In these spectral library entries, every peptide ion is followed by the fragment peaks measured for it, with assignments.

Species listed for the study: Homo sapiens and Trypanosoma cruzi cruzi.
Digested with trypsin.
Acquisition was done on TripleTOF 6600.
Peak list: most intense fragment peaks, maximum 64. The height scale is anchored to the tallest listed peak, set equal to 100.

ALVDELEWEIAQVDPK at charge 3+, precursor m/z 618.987
657.358,100% y6
770.416,81%
1085.555,57% y9
244.167,52% y2
157.133,39% a2
899.486,22% y8
586.323,21% y5
159.092,20% Imm-W
671.318,19%
130.068,17%
185.125,16% b2
414.193,16%
102.055,15% Imm-E
528.274,15% b5
316.125,14%
120.081,14%
1214.585,13% y10
641.353,12% b6
201.128,12%
458.262,12% y4
956.463,12% b8
487.202,12% internal DELE
569.311,12%
245.068,10%
147.108,10%
215.103,10% internal VD
359.163,10%
938.472,10% b8-H2O
568.302,9% y5-H2O
129.100,8%
136.076,8%
226.161,8%
457.218,8%
527.260,8%
558.272,8%
559.281,8%
639.298,8%
488.227,8%
1086.542,7%
569.219,7%
187.084,7%
313.195,7%
325.162,7%
443.184,7%
446.181,7%
656.329,7%
811.385,7%
881.482,7% y8-H2O
314.172,7% internal EIA
512.248,7%
697.368,7%
712.411,7%
857.406,7%
1051.498,7%
842.395,6%
970.444,6%
1327.605,5%
802.326,5%
937.541,5%
985.561,5%
901.361,5%
1198.630,5%
972.492,4%
1008.594,3%
Probability: 0.99

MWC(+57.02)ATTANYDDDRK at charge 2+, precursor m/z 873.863
921.459,100%
924.415,59%
1746.751,41%
1429.585,37% y12
1215.515,34%
1269.548,32% y11
136.074,32% Imm-Y
1198.533,31% y10
290.130,23% a2
715.319,23%
1097.495,21% y9
985.427,20%
996.420,19% y8
318.131,19% b2
680.350,17%
1087.484,16%
824.407,13%
1226.611,12%
1088.434,11%
997.458,11%
933.561,10%
159.099,10%
181.094,10%
856.489,10%
1321.587,10%
724.336,8%
418.249,8% y3
649.303,8%
812.365,8%
865.367,8% p-NH3++
903.446,8%
478.165,7% b3
604.289,7%
133.040,7%
1032.490,7%
795.343,7%
622.235,6%
1615.641,6%
129.100,6%
130.086,6% y1-NH3
458.161,6%
549.180,6%
661.277,6%
669.398,6%
811.363,6% y6
855.541,6%
1057.545,6%
1059.421,6%
1185.528,6%
1392.694,6%
590.305,5%
1412.533,5%
1130.553,5%
1297.561,5%
119.051,5%
187.085,5%
242.126,5%
270.143,5%
292.133,5%
303.211,5% y2
401.205,5%
447.180,5%
472.225,5%
509.205,5%
Probability: 0.99